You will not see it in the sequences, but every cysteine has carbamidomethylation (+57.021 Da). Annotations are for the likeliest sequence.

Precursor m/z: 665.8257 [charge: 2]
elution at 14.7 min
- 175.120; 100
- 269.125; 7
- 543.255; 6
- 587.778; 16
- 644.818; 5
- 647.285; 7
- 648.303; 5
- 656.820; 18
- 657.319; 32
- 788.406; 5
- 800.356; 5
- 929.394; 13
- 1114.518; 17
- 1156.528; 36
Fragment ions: 175.120 = y(1); 269.125 = b(2)-NH3; 543.255 = b(4); 656.820 = prec-H2O++; 657.319 = prec-NH3++; 788.406 = y(6); 800.356 = b(6); 929.394 = b(7); 1156.528 = b(9)
Leading candidate: ERQEQEEARR
Estimated confidence: good
Elemental formula: C51H87N21O21
Calculated monoisotopic mass: 1329.6385 Da
Mass error: -1.3 ppm
Taxon: Mus musculus
Order not fixed by the main ion series: E1-E4, Q5-E6, A8-R9

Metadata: Taxonomy: Mus musculus. Experimental condition: material: whole brain lysate immunoprecipitate; treatment: control IgG IP; extract: gel plug in-gel tryptic digest. Protease used: trypsin. Spectrometer: Q Exactive Plus.